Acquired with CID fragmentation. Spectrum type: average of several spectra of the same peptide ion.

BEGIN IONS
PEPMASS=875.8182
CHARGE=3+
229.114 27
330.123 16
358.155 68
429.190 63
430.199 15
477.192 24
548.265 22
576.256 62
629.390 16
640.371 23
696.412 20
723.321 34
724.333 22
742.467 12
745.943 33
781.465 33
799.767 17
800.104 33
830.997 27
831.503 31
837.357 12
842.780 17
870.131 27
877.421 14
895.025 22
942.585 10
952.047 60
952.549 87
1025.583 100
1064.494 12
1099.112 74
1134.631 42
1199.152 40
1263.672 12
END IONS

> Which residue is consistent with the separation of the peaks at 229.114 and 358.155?
Difference 129.041, in line with glutamate (E) (residue mass 129.043).

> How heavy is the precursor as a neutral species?
2624.433 Da; that is (m/z − 1.00728) times 3.

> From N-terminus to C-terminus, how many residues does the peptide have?
Its length is 24 residues.

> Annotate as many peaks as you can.
629.39: y6, 742.47: y7 +I, 942.59: y9 +SL, 696.41: y13^2+, 745.94: y14^2+ +V, 781.47: y15^2+ +A, 831.00: y16^2+ +V, 895.03: y17^2+ +Q, 952.05: y18^2+ +N, 1025.58: y19^2+ +F, 1099.11: y20^2+ +F, 1134.63: y21^2+ +A, 1199.15: y22^2+ +E, 799.77: y22^3+, 1263.67: y23^2+ +E, 842.78: y23^3+, 229.11: b2 +VE, 358.16: b3 +E, 429.19: b4 +A, 576.26: b5 +F, 723.32: b6 +F, 837.36: b7 +N, 1064.49: b9 +QV, 877.42: b16-17^2+, 548.27: a5, 870.13: prec-17^3+, 330.12: int. EEA, 477.19: int. EEAF, 430.20: b4 13C, 724.33: b6 13C, 800.10: y22^3+ 13C, 831.50: y16^2+ 13C, 952.55: y18^2+ 13C

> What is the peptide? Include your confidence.
VEEAFFNQVAVLHQASLILLANAK (confidence 0.99)